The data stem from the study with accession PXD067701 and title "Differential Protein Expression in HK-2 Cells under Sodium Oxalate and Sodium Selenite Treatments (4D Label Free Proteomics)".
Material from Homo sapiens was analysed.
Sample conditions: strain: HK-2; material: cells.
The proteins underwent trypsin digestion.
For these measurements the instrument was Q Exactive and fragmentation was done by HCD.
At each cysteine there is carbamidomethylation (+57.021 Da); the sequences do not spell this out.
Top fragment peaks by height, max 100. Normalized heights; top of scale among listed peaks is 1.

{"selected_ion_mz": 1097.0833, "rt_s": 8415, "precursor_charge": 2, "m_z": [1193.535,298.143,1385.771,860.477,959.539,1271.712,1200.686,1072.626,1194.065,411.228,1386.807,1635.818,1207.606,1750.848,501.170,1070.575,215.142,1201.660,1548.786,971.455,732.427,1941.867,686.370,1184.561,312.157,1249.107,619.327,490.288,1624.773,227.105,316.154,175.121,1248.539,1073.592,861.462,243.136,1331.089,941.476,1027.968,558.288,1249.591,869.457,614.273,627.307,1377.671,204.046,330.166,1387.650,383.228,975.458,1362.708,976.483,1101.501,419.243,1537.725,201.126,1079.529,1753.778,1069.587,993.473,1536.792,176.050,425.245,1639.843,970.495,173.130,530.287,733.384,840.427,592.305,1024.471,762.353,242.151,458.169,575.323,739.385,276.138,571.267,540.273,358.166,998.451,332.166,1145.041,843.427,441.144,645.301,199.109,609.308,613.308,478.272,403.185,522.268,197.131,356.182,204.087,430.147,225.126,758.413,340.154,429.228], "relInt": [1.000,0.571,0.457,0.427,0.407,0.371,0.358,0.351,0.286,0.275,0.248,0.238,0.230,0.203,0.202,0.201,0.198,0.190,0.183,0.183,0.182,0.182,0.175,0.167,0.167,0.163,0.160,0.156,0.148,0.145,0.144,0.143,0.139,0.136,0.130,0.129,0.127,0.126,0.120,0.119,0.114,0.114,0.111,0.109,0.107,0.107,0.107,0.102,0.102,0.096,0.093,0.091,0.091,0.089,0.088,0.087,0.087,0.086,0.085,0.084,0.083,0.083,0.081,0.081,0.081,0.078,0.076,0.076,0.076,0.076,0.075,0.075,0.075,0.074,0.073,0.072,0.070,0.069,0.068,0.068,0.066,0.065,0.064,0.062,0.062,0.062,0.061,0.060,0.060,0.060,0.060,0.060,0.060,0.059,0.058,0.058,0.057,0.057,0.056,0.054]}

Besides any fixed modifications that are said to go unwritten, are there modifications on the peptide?
No, nothing to report.

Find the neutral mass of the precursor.
Evaluating 2 × (m/z − 1.00728) gives 2192.152 Da.

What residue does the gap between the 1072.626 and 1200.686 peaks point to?
The spacing comes out at 128.060. That corresponds to glutamine (Q), residue mass 128.059.

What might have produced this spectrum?
EISLDSYNAQLVQLEAMLR 99%

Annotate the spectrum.
175.121 = y1; 419.243 = y3; 490.288 = y4; 619.327 = y5; 860.477 = y7; 959.539 = y8; 1072.626 = y9; 1200.686 = y10; 1271.712 = y11; 1385.771 = y12; 1750.848 = y15; 243.136 = b2; 330.166 = b3; 558.288 = b5; 645.301 = b6; 993.473 = b9; 843.427 = y7-NH3; 225.126 = b2-H2O; 312.157 = b3-H2O; 425.245 = b4-H2O; 540.273 = b5-H2O; 627.307 = b6-H2O; 975.458 = b9-H2O; 215.142 = a2; 530.287 = a5; 298.143 = internal SLD-H2O; 316.154 = internal SLD; 403.185 = internal SLDS